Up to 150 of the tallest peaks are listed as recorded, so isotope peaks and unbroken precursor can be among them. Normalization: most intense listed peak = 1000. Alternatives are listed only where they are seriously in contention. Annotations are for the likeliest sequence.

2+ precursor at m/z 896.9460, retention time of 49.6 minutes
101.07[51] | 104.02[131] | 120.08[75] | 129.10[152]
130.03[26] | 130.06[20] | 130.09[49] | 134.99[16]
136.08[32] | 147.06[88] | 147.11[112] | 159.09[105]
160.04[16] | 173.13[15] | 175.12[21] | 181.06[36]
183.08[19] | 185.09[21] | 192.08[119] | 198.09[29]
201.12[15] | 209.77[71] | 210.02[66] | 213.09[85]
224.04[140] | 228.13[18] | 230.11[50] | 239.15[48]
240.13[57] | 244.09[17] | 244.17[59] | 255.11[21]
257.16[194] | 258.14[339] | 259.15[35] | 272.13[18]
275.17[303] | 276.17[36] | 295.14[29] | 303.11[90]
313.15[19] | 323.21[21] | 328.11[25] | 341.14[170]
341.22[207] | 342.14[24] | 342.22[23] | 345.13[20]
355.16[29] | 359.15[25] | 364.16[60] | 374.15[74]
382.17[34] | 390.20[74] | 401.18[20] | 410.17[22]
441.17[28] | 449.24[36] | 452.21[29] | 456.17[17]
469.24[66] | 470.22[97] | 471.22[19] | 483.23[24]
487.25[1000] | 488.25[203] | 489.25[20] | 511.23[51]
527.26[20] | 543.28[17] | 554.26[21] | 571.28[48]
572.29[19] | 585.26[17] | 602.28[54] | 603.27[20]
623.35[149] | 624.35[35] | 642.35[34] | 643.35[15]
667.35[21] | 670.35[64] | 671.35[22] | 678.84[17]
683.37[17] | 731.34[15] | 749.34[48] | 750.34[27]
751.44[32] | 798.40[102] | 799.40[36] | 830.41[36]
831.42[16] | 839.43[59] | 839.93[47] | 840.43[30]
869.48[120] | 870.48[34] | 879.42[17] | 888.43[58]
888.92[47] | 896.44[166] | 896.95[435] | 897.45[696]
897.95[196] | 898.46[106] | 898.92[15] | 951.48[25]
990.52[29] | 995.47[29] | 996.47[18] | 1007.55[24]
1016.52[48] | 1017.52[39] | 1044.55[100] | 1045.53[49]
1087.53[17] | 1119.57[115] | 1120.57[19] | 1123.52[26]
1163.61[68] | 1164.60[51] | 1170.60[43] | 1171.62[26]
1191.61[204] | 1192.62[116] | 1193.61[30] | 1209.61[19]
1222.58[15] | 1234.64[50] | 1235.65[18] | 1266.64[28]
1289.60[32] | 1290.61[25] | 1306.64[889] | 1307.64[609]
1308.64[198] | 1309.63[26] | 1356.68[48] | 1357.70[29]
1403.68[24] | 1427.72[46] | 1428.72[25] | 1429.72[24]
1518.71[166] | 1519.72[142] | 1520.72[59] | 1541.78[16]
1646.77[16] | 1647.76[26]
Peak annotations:
imm(Q): 101.07
imm(F): 120.08
y(1)-H2O: 129.10
y(1)-NH3: 130.09
y(1): 147.11
internal-DP-CO: 185.09
internal-DP: 213.09
internal-VQ: 228.13
internal-DQ: 244.09
b(2)-NH3: 255.11
y(2)-H2O: 257.16
y(2)-NH3: 258.14
y(2)-NH3 isotope: 259.15
b(2): 272.13
y(2): 275.17
y(2) isotope: 276.17
internal-DPD: 328.11
internal-PDQ: 341.14
internal-IVQ: 341.22
internal-PDQ isotope: 342.14
internal-IVQ isotope: 342.22
y(3): 390.20
b(3): 401.18
internal-FFD: 410.17
b(4)-NH3: 441.17
b(8)++: 449.24
internal-DPDQ: 456.17
y(4)-H2O: 469.24
y(4)-NH3: 470.22
y(4)-NH3 isotope: 471.22
y(4): 487.25
y(4) isotope: 488.25
a(5): 543.28
b(5)-NH3: 554.26
b(5): 571.28
y(5): 602.28
a(6): 642.35
a(6) isotope: 643.35
b(6): 670.35
b(6) isotope: 671.35
y(6)-H2O: 731.34
y(6): 749.34
b(7): 798.40
y(14)-H2O++: 830.41
y(14)++: 839.43
precursor-NH3++: 888.43
precursor++: 896.95
precursor++ isotope: 897.45
precursor++ 2nd isotope: 897.95
y(8): 995.47
y(8) isotope: 996.47
b(9): 1044.55
y(9): 1123.52
a(10): 1163.61
b(10): 1191.61
b(10) isotope: 1192.62
b(11)-NH3: 1289.60
b(11)-NH3 isotope: 1290.61
b(11): 1306.64
b(11) isotope: 1307.64
b(11) 2nd isotope: 1308.64
b(12): 1403.68
b(13): 1518.71
b(13) isotope: 1519.72
b(13) 2nd isotope: 1520.72
b(14): 1646.77
b(14) isotope: 1647.76
Interpretation: DREGIVQVFFDPDQK, 99%
Modified residues: none | Elemental formula: C80H121N21O26 | Calculated monoisotopic mass: 1791.8792 Da | Bond coverage: 13 of 14 | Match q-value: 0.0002 | Measured neutral mass: 1791.877 Da

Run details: Proteolysis: trypsin. Instrument: Q Exactive HF.